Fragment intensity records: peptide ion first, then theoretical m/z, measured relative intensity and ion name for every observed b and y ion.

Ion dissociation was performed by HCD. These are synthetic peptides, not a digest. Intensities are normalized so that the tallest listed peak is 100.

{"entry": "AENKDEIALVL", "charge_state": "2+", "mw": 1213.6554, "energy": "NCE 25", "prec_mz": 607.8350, "productMz": [132.102, 201.087, 231.170, 315.130, 344.254, 400.693, 415.292, 436.211, 443.225, 492.753, 542.288, 558.252, 687.294, 800.378, 871.416, 984.500, 1014.583, 1083.568], "h": [5, 3, 31, 1, 2, 2, 1, 29, 2, 37, 13, 2, 2, 10, 58, 100, 2, 8], "ion": ["y1", "b2", "y2", "b3", "y3", "b7²⁺", "y4", "b8²⁺", "b4", "b9²⁺", "b10²⁺", "b5", "b6", "b7", "b8", "b9", "y9", "b10"]}

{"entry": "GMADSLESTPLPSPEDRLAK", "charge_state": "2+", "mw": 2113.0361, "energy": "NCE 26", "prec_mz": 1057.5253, "productMz": [218.150, 487.335, 575.249, 602.362, 704.292, 770.404, 791.324, 826.946, 828.457, 870.462, 892.372, 963.494, 984.473, 1012.542, 1029.015, 1102.509, 1222.679, 1323.727, 1410.759, 1539.801], "h": [3, 23, 10, 10, 14, 6, 4, 6, 21, 62, 28, 17, 23, 68, 4, 19, 100, 17, 24, 6], "ion": ["y2", "y4", "b6", "y5", "b7", "y14²⁺", "b8", "y15²⁺", "y7", "y16²⁺", "b9", "y18²⁺", "b19²⁺", "y9", "y19²⁺", "b11", "y11", "y12", "y13", "y14"]}

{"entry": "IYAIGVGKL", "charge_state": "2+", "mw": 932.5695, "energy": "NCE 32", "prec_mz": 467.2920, "productMz": [132.102, 260.197, 277.155, 317.218, 348.192, 473.308, 586.392, 657.429, 820.493], "h": [34, 55, 87, 54, 39, 63, 37, 100, 47], "ion": ["y1", "y2", "b2", "y3", "b3", "y5", "y6", "y7", "y8"]}

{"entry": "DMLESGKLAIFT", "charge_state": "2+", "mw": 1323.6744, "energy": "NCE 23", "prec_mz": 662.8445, "productMz": [120.066, 247.075, 267.134, 360.159, 380.218, 437.721, 451.255, 473.239, 489.201, 529.781, 539.811, 564.339, 576.233, 603.315, 633.255, 692.434, 749.456, 761.350, 836.488, 874.434, 945.471, 965.530, 1058.555, 1078.614, 1205.623], "h": [13, 40, 100, 28, 6, 1, 1, 11, 20, 17, 15, 1, 5, 17, 1, 2, 14, 1, 38, 5, 33, 35, 98, 13, 9], "ion": ["y1", "b2", "y2", "b3", "y3", "b8²⁺", "y4", "b9²⁺", "b4", "b10²⁺", "y10²⁺", "y5", "b5", "b11²⁺", "b6", "y6", "y7", "b7", "y8", "b8", "b9", "y9", "b10", "y10", "b11"]}

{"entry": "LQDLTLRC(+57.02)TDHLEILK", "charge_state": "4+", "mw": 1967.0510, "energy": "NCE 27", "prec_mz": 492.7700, "productMz": [147.113, 187.144, 242.150, 260.197, 357.177, 373.281, 376.737, 451.891, 500.273, 502.324, 532.600, 537.968, 570.294, 571.309, 576.310, 607.989, 615.408, 618.996, 642.840, 677.333, 699.382, 749.906, 752.466, 798.396, 806.448, 854.938, 863.961], "h": [11, 3, 13, 3, 2, 1, 4, 1, 5, 3, 2, 10, 8, 1, 100, 3, 5, 40, 1, 1, 2, 9, 2, 6, 4, 5, 2], "ion": ["y1", "y3²⁺", "b2", "y2", "b3", "y3", "y6²⁺", "b11³⁺", "y12³⁺", "y4", "b13³⁺", "y13³⁺", "b14³⁺", "b5", "y14³⁺", "b15³⁺", "y5", "y15³⁺", "y10²⁺", "b11²⁺", "y11²⁺", "y12²⁺", "y6", "b13²⁺", "y13²⁺", "b14²⁺", "y14²⁺"]}

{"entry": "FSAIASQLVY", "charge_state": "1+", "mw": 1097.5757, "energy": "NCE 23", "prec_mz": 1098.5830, "productMz": [306.145, 394.234, 419.229, 490.266, 522.292, 577.298, 609.324, 680.361, 705.357, 793.445, 818.441, 864.483, 917.509], "h": [2, 1, 4, 10, 8, 4, 8, 6, 41, 5, 96, 3, 100], "ion": ["b3", "y3", "b4", "b5", "y4", "b6", "y5", "y6", "b7", "y7", "b8", "y8", "b9"]}

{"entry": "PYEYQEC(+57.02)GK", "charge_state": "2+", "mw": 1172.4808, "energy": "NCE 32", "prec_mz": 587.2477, "productMz": [147.113, 204.134, 247.107, 261.123, 364.165, 390.166, 493.208, 553.229, 621.266, 681.288, 784.329, 810.330, 913.372, 1076.435], "h": [6, 16, 1, 57, 56, 34, 30, 6, 24, 4, 67, 2, 100, 92], "ion": ["y1", "y2", "y4²⁺", "b2", "y3", "b3", "y4", "b4", "y5", "b5", "y6", "b6", "y7", "y8"]}

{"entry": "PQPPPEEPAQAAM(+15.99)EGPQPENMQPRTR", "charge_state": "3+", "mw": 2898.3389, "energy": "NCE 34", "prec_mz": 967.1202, "productMz": [175.119, 226.119, 329.193, 451.735, 529.320, 564.783, 677.338, 705.849, 879.406, 914.925, 1014.473, 1031.505, 1062.999, 1127.521, 1192.042, 1240.568, 1289.095, 1337.621, 1410.691], "h": [23, 88, 5, 6, 6, 8, 7, 24, 6, 7, 7, 100, 28, 10, 8, 38, 13, 16, 13], "ion": ["y1", "b2", "y5²⁺", "y7²⁺", "y4", "y9²⁺", "y11²⁺", "y12²⁺", "y15²⁺", "y16²⁺", "y18²⁺", "y8", "y19²⁺", "y20²⁺", "y21²⁺", "y22²⁺", "y23²⁺", "y24²⁺", "y12"]}

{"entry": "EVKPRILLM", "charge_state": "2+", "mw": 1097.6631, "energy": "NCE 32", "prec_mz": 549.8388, "productMz": [150.058, 229.118, 263.142, 435.783, 485.318, 645.412, 723.451, 742.464, 836.535, 870.559, 949.619], "h": [26, 4, 13, 14, 3, 4, 3, 100, 7, 24, 6], "ion": ["y1", "b2", "y2", "y7²⁺", "y8²⁺", "y5", "b6", "y6", "b7", "y7", "b8"]}

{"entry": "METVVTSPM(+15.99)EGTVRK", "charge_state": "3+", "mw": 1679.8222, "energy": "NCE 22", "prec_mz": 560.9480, "productMz": [261.090, 362.138, 461.206, 467.245, 510.761, 560.275, 561.285, 610.819, 660.353, 710.877, 775.398, 933.482, 1020.514], "h": [27, 9, 4, 4, 4, 6, 100, 38, 19, 79, 19, 2, 1], "ion": ["b2", "b3", "b4", "y8²⁺", "y9²⁺", "b5", "y10²⁺", "y11²⁺", "y12²⁺", "y13²⁺", "y14²⁺", "y8", "y9"]}

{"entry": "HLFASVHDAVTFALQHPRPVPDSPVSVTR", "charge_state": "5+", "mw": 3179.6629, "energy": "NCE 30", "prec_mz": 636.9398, "productMz": [175.119, 251.150, 276.167, 329.698, 373.214, 375.235, 396.711, 398.219, 454.225, 462.267, 469.256, 479.254, 489.743, 539.277, 556.288, 561.336, 589.801, 655.356, 658.388, 663.336, 698.854, 703.891, 742.064, 745.420, 755.396, 772.421, 774.415, 812.757, 819.425, 836.450, 841.768, 842.779, 860.447, 892.992, 928.491, 957.500, 1002.045, 1014.532, 1052.568], "h": [4, 24, 4, 19, 2, 5, 5, 2, 14, 45, 1, 2, 10, 8, 2, 100, 4, 8, 22, 7, 16, 28, 9, 12, 5, 18, 4, 7, 2, 20, 8, 5, 4, 5, 5, 2, 4, 4, 4], "ion": ["y1", "b2", "y2", "y6²⁺", "y7²⁺", "y3", "b7²⁺", "b3", "b8²⁺", "y4", "b4", "y9²⁺", "b9²⁺", "b10²⁺", "b5", "y5", "b11²⁺", "b6", "y6", "b12²⁺", "b13²⁺", "y13²⁺", "b20³⁺", "y7", "b14²⁺", "y14²⁺", "b21³⁺", "b22³⁺", "b15²⁺", "y15²⁺", "b23³⁺", "y23³⁺", "y8", "y16²⁺", "y26³⁺", "y9", "y18²⁺", "b18²⁺", "y19²⁺"]}

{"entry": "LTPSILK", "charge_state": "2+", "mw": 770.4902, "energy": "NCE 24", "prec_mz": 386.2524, "productMz": [147.113, 215.139, 260.197, 279.186, 312.192, 329.710, 373.281, 399.224, 460.313, 512.308, 557.366, 658.413], "h": [2, 32, 6, 43, 1, 2, 3, 1, 6, 1, 100, 9], "ion": ["y1", "b2", "y2", "y5²⁺", "b3", "y6²⁺", "y3", "b4", "y4", "b5", "y5", "y6"]}